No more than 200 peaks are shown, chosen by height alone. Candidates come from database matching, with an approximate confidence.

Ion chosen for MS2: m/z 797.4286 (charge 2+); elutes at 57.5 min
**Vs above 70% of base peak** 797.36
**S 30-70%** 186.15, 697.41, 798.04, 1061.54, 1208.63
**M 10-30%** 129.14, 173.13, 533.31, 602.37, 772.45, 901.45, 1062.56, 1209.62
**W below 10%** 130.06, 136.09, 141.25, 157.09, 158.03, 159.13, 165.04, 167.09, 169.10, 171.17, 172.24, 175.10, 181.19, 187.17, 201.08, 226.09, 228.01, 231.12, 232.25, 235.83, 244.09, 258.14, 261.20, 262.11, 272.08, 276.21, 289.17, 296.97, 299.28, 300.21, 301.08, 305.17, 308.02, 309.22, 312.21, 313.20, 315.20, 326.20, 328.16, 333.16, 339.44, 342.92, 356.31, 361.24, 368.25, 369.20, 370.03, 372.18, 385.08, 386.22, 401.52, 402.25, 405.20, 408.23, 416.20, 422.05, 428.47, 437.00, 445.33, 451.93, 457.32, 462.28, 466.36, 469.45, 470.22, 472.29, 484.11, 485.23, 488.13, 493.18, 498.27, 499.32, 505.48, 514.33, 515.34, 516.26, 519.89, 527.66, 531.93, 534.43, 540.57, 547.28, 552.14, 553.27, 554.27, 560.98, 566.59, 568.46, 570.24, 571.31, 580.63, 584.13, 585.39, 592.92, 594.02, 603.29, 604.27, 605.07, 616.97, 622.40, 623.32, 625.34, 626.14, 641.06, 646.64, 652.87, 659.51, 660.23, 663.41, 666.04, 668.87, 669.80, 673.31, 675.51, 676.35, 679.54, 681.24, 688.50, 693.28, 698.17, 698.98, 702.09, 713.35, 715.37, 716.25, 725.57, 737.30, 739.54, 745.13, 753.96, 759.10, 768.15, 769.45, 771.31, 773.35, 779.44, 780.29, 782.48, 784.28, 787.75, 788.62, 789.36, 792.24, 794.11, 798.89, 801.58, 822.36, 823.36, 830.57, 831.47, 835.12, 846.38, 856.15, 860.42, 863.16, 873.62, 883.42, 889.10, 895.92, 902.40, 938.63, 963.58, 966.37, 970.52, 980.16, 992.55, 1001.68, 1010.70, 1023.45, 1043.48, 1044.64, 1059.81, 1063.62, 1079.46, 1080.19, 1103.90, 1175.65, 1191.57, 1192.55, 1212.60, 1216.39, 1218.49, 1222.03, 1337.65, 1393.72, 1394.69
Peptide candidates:
1) SLGKFC[Carbamidomethyl]EGLSILNR - 99%
Modified residues: carbamidomethylation on C6; Chemical formula: C69H116N20O21S; Calculated mass: 1592.8345 Da; Matched intensity: 44%; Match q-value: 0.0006; Order taken from the database: S1-L2
Peak annotations:
mz,ion
1208.63,y10
1061.54,y9
697.41,y12(2+)
772.45,y7
901.45,y8
1209.62,y10 iso1
1062.56,y9 iso1
173.13,a2
533.31,b5
602.37,y5
788.62,prec-H2O(2+)
515.34,y4 or b5-H2O
668.87,y11(2+)
1393.72,y12
201.08,b2
175.10,y1
402.25,y3
289.17,y2
773.35,y7 iso1
386.22,b4
693.28,b6
902.40,y8 iso1
368.25,b4-H2O
1394.69,y12 iso1
534.43,b5 iso1
992.55,b9
715.37,y6
1192.55,b11
822.36,b7
1079.46,b10
498.27,y4-NH3
1191.57,y10-NH3
603.29,y5 iso1
258.14,b3
676.35,b6-NH3
716.25,y6 iso1
823.36,b7 iso1

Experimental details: The specimen is from Sus scrofa domesticus. The digestion used trypsin. Fragmentation mode: HCD. The fragment scans are low resolution (about ±0.5 m/z).